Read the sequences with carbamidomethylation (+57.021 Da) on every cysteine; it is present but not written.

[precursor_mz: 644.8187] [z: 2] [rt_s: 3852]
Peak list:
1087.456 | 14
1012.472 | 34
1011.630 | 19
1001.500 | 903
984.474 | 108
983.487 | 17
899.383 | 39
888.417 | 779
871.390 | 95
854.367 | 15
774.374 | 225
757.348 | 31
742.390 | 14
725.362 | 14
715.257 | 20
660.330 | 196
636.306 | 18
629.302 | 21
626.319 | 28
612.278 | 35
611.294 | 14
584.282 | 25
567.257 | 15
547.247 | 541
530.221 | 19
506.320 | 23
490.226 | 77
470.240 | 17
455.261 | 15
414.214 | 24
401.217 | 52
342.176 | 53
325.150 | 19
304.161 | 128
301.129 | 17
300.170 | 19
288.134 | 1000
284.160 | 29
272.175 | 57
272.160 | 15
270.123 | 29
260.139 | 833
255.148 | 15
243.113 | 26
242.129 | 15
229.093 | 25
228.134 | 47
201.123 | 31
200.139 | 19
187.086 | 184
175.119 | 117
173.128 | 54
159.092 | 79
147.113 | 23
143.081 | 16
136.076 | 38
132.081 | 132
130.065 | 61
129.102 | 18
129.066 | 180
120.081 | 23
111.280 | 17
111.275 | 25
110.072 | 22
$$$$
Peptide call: TWINNLGGEER
Confidence in the match: 0.99
Other possibilities: -
Monoisotopic mass: 1287.6208 Da | Mass error: +1.6 ppm | Share of listed intensity explained: 82% | Bonds covered: 8 of 10 | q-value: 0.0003 | Taxon: Phaffia rhodozyma | Order not shown by the fragments: T1-W2, G8-E9
Peak assignments: 175.119: y1; 304.161: y2; 490.226: y4; 547.247: y5; 660.330: y6; 774.374: y7; 888.417: y8; 1001.500: y9; 288.134: b2; 401.217: b3; 629.302: b5; 742.390: b6; 530.221: y5-NH3; 757.348: y7-NH3; 871.390: y8-NH3; 983.487: y9-H2O; 984.474: y9-NH3; 270.123: b2-H2O; 611.294: b5-H2O; 612.278: b5-NH3; 725.362: b6-NH3; 260.139: a2; 636.306: precursor-NH3²⁺; 200.139: internal IN-CO; 228.134: internal IN; 229.093: internal NN; 272.175: internal WI-CO; 300.170: internal WI; 342.176: internal INN; 414.214: internal WIN; 455.261: internal INNL; 159.092: immonium W

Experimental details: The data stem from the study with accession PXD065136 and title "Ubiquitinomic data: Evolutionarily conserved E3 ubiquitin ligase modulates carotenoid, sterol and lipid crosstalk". Species sampled: Phaffia rhodozyma. Experimental condition: strain: CBS 6938; material: cells; time: 12 h culture; extract: K-ε-GG ubiquitin remnant peptide enrichment. enzyme=trypsin. Tandem mass spectra were obtained on Q Exactive HF-X by means of HCD fragmentation.